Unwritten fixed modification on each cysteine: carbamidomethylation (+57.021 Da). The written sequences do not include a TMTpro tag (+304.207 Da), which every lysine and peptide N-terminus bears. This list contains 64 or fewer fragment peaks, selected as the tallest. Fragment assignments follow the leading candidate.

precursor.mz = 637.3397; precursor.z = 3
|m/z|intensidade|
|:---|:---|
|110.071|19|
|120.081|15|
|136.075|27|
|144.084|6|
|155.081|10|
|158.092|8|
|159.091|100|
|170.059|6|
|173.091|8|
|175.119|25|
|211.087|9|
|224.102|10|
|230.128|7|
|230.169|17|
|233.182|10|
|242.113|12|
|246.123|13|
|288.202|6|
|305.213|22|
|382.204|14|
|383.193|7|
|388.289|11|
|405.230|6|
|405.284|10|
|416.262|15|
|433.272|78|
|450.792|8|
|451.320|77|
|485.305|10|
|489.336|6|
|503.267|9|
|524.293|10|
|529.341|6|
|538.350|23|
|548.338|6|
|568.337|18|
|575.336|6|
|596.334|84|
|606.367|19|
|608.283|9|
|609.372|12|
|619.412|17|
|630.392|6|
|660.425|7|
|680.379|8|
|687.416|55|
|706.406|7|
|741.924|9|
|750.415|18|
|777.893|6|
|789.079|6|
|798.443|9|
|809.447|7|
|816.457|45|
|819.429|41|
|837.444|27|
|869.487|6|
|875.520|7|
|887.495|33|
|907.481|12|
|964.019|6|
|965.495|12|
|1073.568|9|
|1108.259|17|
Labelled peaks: 175.119 = y(1), 288.202 = y(2), 416.262 = y(3), 529.341 = y(4), 630.392 = y(5), 687.416 = y(6), 816.457 = y(7), 887.495 = y(8), 1073.568 = y(9), 433.272 = b(1), 596.334 = b(2), 750.415 = b(4), 837.444 = b(5), 158.092 = y(1)-NH3, 798.443 = y(7)-H2O, 869.487 = y(8)-H2O, 819.429 = b(5)-H2O, 405.284 = a(1), 568.337 = a(2), 809.447 = a(5), 155.081 = internal PG, 224.102 = internal PGS-H2O, 242.113 = internal PGS, 136.075 = Imm-Y, 159.091 = Imm-W, 305.213 = whole tag
Likeliest peptide: QYPGSWAEGTLQLR - 99%
Modifications: only the fixed ones | Formula: C80[13C]7H133N21[15N]2O25 | Calculated mass: 1909.0019 Da | Precursor mass error: -2.4 ppm | Matched intensity: 60% | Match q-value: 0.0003 | Observed mass: 1908.997 Da | Order taken from the database: P3-G4

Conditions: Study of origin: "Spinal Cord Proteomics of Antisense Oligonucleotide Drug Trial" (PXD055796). The specimen is from Homo sapiens. Conditions of this sample: run type: fraction series; material: spinal cord tissue; extract: high-pH reversed-phase peptide fraction; fraction: 87. Protease: trypsin. Run on Orbitrap Astral, fragmented with HCD.